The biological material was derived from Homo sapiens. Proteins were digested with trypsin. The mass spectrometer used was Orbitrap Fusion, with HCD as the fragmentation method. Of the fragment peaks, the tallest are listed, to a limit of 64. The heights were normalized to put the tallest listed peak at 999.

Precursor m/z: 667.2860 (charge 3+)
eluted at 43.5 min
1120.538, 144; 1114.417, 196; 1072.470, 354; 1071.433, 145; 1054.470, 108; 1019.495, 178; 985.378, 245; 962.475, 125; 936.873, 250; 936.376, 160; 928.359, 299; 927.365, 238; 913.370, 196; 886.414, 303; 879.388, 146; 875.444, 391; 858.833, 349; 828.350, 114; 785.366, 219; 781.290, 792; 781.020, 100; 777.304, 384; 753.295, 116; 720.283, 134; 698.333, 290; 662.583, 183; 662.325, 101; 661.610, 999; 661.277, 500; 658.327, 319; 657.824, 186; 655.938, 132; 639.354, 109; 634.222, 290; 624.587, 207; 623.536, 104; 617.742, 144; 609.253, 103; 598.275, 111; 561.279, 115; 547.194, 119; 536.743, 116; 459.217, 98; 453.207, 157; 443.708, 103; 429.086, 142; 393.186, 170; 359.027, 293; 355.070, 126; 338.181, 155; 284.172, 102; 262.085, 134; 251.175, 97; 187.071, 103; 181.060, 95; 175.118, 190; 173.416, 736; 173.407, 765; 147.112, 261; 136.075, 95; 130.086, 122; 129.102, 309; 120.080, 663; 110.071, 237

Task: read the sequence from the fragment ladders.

At charge 3+, a precursor m/z of 667.2860 gives a neutral mass of 1998.836 Da.

Reading the y ions from the C-terminus, with water plus a proton (19.018) as the start:
y1 147.112: +128.094 = K
y2 284.172: +137.060 = H
y4 561.279: +277.107 = a gap, perhaps N + Y
y5 698.333: +137.054 = H
y6 785.366: +87.033 = S
y7 886.414: +101.048 = T
y9 1072.470: +186.056 = a gap, perhaps A + D, or E + G
The whole peptide (MH+) lies 927.37 above the last y ion, matching a stretch of undetermined residues

Take a proton (1.007) as the start and read the b series from the N-terminus:
b 547.194: +546.187 = a stretch of undetermined residues
b 634.222: +87.028 = S
b 781.290: +147.068 = F
b 928.359: +147.069 = F
b 985.378: +57.019 = G
b 1114.417: +129.039 = E

Sequence with mass gaps: (546.187 Da)SFFGETSH(277.107 Da)HK.

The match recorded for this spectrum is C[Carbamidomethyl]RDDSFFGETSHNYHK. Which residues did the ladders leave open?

C[Carbamidomethyl]RDD weighs 546.186, for the gap of 546.187.
NY weighs 277.106, for the gap of 277.107.
Whole peptide: calculated 1998.828 Da, measured 1998.836.

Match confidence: very high, 99%
Annotated peaks: 147.11: y1, 284.17: y2, 561.28: y4, 698.33: y5, 785.37: y6, 393.19: y6^2, 886.41: y7, 443.71: y7^2, 1072.47: y9, 536.74: y9^2, 547.19: b4, 634.22: b5, 781.29: b6, 928.36: b7, 985.38: b8, 1114.42: b9, 720.28: b12^2, 777.30: b13^2, 858.83: b14^2, 927.37: b15^2, 129.10: y1-H2O, 130.09: y1-NH3, 1054.47: y9-H2O, 753.30: a6, 661.28: parent-H2O^3, 661.61: parent-NH3^3, 187.07: internal-GE, 110.07: H immonium, 120.08: F immonium, 136.08: Y immonium